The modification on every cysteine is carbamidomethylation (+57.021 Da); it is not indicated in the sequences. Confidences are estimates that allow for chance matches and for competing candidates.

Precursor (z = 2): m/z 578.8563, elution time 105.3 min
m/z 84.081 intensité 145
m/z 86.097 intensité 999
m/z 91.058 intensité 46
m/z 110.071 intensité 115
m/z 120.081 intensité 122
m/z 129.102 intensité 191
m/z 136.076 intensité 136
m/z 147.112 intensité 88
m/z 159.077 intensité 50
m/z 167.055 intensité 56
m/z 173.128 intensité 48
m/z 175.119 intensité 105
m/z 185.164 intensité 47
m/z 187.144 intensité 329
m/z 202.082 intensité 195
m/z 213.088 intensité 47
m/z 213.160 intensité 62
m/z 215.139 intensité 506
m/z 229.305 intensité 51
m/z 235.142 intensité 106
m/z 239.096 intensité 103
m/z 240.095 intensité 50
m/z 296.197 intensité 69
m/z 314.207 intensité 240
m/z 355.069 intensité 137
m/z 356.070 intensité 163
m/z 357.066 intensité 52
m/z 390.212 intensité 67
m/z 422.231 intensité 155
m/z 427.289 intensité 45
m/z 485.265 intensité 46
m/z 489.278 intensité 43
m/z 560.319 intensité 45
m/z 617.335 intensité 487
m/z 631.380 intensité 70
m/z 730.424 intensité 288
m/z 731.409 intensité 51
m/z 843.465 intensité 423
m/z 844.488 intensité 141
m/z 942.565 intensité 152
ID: TLVLLGAVGTGR [99%]
Modified residues: none
Chemical formula: C51H93N15O15
Monoisotopic mass: 1155.6976 Da
Precursor mass error: +0.4 ppm
Intensity explained: 56%
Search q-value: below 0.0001
From protein: Guanylate kinase-like domain-containing protein (magu-3, P91182)
Location: 285-296
Species: Caenorhabditis elegans
Measured neutral mass: 1155.698 Da
Residues whose order the peaks leave open: T1-L2, G9-G11
Peak assignments: y1 +R at 175.119, y4 +GTG at 390.212, y5 +V at 489.278, y6 +A at 560.319, y7 +G at 617.335, y8 +L at 730.424, y10 +VL at 942.565, b2 +TL at 215.139, b3 +V at 314.207, b4 +L at 427.289, b3-H2O at 296.197, a2 at 187.144, internal GT at 159.077, internal LV-CO at 185.164, internal LV at 213.160, immonium L/I at 86.097

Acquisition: Taxonomy: Caenorhabditis elegans. Sample details: material: whole animals, neuronal proteins labelled by TurboID; genotype: pan-neuronal pkc-1(A160E) gain of function; pan-neuronal TurboID; time: young adult; extract: streptavidin-enriched proteins, total peptides. The protease used was trypsin. Instrument: Q Exactive HF (fragmentation by HCD).